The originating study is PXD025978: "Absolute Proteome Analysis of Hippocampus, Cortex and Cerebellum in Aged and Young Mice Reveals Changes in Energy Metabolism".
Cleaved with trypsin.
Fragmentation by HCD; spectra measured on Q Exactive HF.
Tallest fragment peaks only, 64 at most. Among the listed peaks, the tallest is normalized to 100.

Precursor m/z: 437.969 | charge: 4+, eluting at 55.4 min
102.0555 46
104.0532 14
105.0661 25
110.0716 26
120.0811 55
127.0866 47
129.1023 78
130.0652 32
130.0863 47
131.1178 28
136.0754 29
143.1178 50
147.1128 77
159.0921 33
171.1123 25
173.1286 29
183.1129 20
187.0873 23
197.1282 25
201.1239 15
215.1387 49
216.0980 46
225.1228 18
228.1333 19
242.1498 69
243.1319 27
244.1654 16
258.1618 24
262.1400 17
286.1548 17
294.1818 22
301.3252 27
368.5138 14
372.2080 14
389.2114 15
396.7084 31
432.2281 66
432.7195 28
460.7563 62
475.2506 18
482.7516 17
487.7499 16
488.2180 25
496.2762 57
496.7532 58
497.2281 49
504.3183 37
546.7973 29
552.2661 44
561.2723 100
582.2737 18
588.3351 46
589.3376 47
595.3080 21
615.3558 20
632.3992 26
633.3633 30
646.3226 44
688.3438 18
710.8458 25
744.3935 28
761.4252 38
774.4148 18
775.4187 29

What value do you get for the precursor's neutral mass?
A neutral mass of 1747.847 Da follows from (m/z − 1.00728) × 4.

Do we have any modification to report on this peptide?
None to report.

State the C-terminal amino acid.
Lysine, symbol K.

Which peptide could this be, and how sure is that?
SQLEGLEESVRDRCK [almost certain]

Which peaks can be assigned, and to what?
102.06 (immonium E); 129.10 (y1-H2O); 130.09 (y1-NH3); 147.11 (y1); 216.10 (b2); 432.23 (y7²⁺); 487.75 (y8-H2O²⁺); 496.75 (y8²⁺); 552.27 (y9-H2O²⁺); 561.27 (y9²⁺); 646.32 (y11²⁺); 710.85 (y12²⁺)

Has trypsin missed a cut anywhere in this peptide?
After R11 and R13; 2 in total.